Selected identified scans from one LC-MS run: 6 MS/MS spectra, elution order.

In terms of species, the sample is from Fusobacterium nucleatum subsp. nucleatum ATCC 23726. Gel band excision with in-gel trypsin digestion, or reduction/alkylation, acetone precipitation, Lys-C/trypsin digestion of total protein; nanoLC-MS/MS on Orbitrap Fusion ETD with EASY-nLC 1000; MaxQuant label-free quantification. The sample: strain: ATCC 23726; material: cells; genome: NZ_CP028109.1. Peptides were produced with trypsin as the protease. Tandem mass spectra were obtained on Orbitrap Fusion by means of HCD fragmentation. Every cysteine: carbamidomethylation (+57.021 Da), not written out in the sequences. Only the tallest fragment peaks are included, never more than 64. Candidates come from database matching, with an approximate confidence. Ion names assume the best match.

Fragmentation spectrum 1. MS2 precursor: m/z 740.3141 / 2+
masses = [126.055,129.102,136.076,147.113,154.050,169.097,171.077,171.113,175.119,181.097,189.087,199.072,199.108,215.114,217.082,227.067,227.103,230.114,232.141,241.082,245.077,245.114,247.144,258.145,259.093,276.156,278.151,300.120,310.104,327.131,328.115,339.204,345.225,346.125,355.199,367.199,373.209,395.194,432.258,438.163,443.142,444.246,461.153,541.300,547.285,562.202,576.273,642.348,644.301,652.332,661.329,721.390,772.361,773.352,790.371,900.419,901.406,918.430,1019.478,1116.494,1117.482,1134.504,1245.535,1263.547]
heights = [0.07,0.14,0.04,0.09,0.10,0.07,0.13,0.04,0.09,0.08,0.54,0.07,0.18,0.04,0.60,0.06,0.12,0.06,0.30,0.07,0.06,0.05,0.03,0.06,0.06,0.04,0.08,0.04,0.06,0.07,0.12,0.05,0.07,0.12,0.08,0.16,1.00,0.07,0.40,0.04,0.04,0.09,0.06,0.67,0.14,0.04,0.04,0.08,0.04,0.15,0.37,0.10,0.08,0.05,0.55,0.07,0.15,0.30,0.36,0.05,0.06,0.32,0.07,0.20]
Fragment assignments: int(IG) = 171.113, y1 = 175.119, a2 = 189.087, b2-H2O = 199.072, y2-NH3 = 215.114, b2 = 217.082, int(ED-H2O) = 227.067, int(TQ) = 230.114, y2 = 232.141, int(EE-H2O) = 241.082, int(ED) = 245.077, int(SIG) = 258.145, int(EE) = 259.093, b3-H2O = 328.115, y3 = 345.225, b3 = 346.125, y4 = 432.258, b4-H2O = 443.142, b4 = 461.153, y5 = 547.285, b5 = 562.202, y6-NH3 = 644.301, y6 = 661.329, y7-H2O = 772.361, y7-NH3 = 773.352, y7 = 790.371, y8-H2O = 900.419, y8-NH3 = 901.406, y8 = 918.430, y9 = 1019.478, y10-H2O = 1116.494, y10-NH3 = 1117.482, y10 = 1134.504, y11-H2O = 1245.535, y11 = 1263.547
Candidates, best first:
1. SEEDTQENDSIGR: high, 99%

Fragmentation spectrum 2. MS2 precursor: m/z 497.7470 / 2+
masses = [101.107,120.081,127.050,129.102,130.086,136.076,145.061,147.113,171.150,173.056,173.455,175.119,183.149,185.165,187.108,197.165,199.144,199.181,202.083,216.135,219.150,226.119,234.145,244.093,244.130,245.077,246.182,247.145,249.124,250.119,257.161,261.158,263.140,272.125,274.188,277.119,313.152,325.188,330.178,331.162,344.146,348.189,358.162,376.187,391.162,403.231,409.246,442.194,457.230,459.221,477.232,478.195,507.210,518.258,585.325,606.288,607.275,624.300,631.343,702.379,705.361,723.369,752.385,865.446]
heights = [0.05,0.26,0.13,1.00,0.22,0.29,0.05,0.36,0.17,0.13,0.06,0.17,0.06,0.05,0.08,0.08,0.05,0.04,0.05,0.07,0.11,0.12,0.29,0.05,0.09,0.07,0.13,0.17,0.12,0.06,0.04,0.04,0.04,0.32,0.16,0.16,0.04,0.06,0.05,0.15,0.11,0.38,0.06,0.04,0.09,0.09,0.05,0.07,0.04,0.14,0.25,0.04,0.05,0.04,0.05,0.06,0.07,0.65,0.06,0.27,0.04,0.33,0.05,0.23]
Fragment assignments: imm(K) = 101.107, imm(F) = 120.081, y1-H2O = 129.102, y1-NH3 = 130.086, a2 = 145.061, y1 = 147.113, int(VV-CO) = 171.150, b2 = 173.056, int(VV) = 199.144, int(NS) = 202.083, y2-H2O = 216.135, int(VF-CO) = 219.150, y2 = 234.145, int(EN) = 244.093, a3 = 244.130, int(VF) = 247.145, int(FE-CO) = 249.124, b3 = 272.125, int(FE) = 277.119, y3-H2O = 330.178, y3-NH3 = 331.162, y3 = 348.189, int(VFE) = 376.187, int(FEN) = 391.162, y4-H2O = 459.221, y4 = 477.232, int(FENS) = 478.195, b5 = 518.258, y5-H2O = 606.288, y5-NH3 = 607.275, y5 = 624.300, y6-H2O = 705.361, y6 = 723.369
Candidates, best first:
1. GDVVFENSK: high, 99%

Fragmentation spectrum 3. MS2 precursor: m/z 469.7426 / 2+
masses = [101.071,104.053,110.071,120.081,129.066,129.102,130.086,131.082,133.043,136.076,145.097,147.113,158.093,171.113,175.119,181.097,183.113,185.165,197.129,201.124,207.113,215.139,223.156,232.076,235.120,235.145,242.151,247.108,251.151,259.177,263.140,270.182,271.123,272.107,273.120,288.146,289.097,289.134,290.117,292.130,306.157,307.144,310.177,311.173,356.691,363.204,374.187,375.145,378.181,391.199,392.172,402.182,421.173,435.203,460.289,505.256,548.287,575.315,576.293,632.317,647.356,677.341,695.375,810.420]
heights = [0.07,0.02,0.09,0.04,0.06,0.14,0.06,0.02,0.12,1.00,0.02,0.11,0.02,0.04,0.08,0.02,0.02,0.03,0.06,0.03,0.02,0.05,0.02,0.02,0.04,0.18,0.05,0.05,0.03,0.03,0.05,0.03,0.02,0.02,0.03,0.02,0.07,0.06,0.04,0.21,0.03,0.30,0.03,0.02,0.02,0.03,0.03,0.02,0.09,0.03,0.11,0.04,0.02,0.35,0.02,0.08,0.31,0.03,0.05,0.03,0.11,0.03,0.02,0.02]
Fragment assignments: a2 = 101.071, b2 = 129.066, y1-H2O = 129.102, y1-NH3 = 130.086, imm(C(cam)) = 133.043, imm(Y) = 136.076, y1 = 147.113, int(IG) = 171.113, int(AC) = 232.076, int(YV-CO) = 235.145, int(IGA) = 242.151, int(YV) = 263.140, int(VIG) = 270.182, int(GAC) = 289.097, y2-H2O = 289.134, y2-NH3 = 290.117, b3 = 292.130, y2 = 307.144, a4 = 363.204, y3 = 378.181, b4 = 391.199, int(IGAC) = 402.182, y4 = 435.203, y5 = 548.287, y6 = 647.356, y7 = 810.420
Candidates, best first:
1. GAYVIGACK: high, 99%

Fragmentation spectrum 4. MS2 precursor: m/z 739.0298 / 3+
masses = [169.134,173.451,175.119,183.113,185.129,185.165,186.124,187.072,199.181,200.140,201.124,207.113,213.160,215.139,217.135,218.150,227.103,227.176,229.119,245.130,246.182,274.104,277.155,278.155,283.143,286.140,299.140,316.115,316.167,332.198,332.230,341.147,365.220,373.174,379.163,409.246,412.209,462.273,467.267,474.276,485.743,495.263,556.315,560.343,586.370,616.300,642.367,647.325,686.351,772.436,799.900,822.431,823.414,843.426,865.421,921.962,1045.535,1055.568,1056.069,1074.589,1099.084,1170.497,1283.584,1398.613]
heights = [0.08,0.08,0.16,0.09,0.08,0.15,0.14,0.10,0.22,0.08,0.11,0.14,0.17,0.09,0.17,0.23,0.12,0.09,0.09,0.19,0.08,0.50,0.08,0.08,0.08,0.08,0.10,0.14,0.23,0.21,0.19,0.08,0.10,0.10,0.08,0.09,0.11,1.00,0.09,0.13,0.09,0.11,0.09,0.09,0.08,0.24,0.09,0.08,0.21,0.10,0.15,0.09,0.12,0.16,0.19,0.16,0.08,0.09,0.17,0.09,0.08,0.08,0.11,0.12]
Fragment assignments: b3 = 274.104, y3 = 332.230, b4 = 373.174, y5 = 560.343, y13++ = 799.900, y14++ = 865.421, y15++ = 921.962
Candidates, best first:
1. SGEVLMFENTRFEDLDGKK: fairly high, 90%

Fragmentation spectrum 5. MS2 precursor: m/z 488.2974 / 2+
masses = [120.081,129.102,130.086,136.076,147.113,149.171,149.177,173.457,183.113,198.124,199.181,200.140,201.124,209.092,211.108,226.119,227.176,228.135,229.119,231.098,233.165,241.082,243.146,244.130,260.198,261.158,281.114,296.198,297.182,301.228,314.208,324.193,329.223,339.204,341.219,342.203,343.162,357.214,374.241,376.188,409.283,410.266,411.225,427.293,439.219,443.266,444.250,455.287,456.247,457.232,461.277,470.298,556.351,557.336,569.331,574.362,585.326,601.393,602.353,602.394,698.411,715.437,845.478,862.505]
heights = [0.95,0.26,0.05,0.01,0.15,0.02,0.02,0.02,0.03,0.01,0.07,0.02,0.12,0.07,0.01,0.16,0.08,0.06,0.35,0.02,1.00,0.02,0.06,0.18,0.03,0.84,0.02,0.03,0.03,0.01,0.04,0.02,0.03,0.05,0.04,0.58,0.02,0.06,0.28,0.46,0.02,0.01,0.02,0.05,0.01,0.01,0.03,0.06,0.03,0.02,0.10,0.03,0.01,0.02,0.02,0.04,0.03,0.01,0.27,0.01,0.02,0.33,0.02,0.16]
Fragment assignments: imm(F) = 120.081, y1-H2O = 129.102, y1-NH3 = 130.086, y1 = 147.113, int(LL-CO) = 199.181, int(LN-CO) = 200.140, int(LD-CO) = 201.124, int(LL) = 227.176, int(LN) = 228.135, int(LD) = 229.119, a2 = 233.165, b2-H2O = 243.146, y2-NH3 = 244.130, b2 = 261.158, int(LLN) = 341.219, int(LDL) = 342.203, y3-NH3 = 357.214, b3 = 374.241, int(FLD) = 376.188, int(LDLL) = 455.287, int(DLLN) = 456.247, y4-NH3 = 470.298, a5 = 574.362, y5-NH3 = 585.326, b5 = 602.353, y6-NH3 = 698.411, b6 = 715.437, y7-NH3 = 845.478, y7 = 862.505
Candidates, best first:
1. IFLDLLNK: fairly high, 95%

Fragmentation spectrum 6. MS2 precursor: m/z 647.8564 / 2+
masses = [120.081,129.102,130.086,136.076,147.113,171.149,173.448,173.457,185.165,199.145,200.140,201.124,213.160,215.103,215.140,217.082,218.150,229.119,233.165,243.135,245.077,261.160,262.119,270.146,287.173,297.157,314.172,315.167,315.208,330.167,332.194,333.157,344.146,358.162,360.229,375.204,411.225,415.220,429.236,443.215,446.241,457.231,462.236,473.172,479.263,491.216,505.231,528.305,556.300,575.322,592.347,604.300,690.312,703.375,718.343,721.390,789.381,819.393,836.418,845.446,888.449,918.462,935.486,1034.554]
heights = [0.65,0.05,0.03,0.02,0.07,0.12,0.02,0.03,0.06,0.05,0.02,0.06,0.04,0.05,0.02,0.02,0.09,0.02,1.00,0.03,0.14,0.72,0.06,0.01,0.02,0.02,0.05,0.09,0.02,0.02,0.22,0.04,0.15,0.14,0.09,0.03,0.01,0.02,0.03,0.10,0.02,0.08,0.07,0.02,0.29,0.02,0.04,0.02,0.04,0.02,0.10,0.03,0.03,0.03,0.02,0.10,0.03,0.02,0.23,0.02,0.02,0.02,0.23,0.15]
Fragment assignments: imm(F) = 120.081, y1-H2O = 129.102, y1-NH3 = 130.086, y1 = 147.113, int(VV-CO) = 171.149, int(LV-CO) = 185.165, int(VV) = 199.145, y2-H2O = 200.140, y2-NH3 = 201.124, int(LV) = 213.160, int(VD) = 215.103, int(EI-CO) = 215.140, int(DE-CO) = 217.082, y2 = 218.150, a2 = 233.165, int(EI) = 243.135, int(DE) = 245.077, b2 = 261.160, int(FN) = 262.119, int(VVD) = 314.172, y3-NH3 = 315.167, y3 = 332.194, int(FNA) = 333.157, int(VDE) = 344.146, int(DEI) = 358.162, b3 = 360.229, int(IFN) = 375.204, int(VVDE) = 443.215, int(IFNA) = 446.241, int(VDEI) = 457.231, y4-NH3 = 462.236, y4 = 479.263, int(DEIF) = 505.231, y5-NH3 = 575.322, y5 = 592.347, b6 = 703.375, y6 = 721.390, y7-NH3 = 819.393, y7 = 836.418, y8-NH3 = 918.462, y8 = 935.486, y9 = 1034.554
Candidates, best first:
1. FLVVDEIFNAK: high, 99%